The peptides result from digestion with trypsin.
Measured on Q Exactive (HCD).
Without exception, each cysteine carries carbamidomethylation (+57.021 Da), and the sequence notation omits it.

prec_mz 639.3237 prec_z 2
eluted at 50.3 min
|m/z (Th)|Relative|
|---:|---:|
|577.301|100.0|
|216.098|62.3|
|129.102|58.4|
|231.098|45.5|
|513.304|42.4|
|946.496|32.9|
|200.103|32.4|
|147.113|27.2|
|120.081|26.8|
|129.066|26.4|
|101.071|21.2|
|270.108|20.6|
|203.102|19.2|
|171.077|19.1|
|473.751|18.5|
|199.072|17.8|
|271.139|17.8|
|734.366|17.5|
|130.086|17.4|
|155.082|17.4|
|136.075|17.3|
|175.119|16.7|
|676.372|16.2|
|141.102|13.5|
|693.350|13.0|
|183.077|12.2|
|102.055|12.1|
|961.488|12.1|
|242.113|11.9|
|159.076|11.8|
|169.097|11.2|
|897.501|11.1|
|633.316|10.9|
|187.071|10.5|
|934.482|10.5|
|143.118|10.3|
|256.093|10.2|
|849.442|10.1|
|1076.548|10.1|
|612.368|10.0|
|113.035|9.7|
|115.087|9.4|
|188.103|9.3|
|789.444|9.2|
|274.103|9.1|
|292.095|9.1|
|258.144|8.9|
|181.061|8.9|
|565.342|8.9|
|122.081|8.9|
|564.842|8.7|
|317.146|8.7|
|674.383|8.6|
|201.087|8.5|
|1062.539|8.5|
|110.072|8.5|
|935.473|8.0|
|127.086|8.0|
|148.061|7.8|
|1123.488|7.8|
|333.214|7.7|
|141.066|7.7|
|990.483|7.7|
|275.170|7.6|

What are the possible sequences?
1) TNTGDLVPM(ox)SVK [near certain]

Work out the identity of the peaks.
129.102 [y1-18] | 130.086 [y1-17] | 147.113 [y1] | 188.103 [a2] | 199.072 [b2-17] | 216.098 [b2] | 256.093 [int TGD-18] | 274.103 [int TGD] | 317.146 [b3] | 333.214 [y3] | 513.304 [y5-64] | 577.301 [y5] | 612.368 [y6-64] | 676.372 [y6] | 789.444 [y7] | 897.501 [y9-64] | 961.488 [y9] | 1062.539 [y10]

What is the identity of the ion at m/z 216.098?
The peak at m/z 216.098 is assigned to b2, which represents the first 2 residues (TN), charge 1+.

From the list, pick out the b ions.
b2 and b3.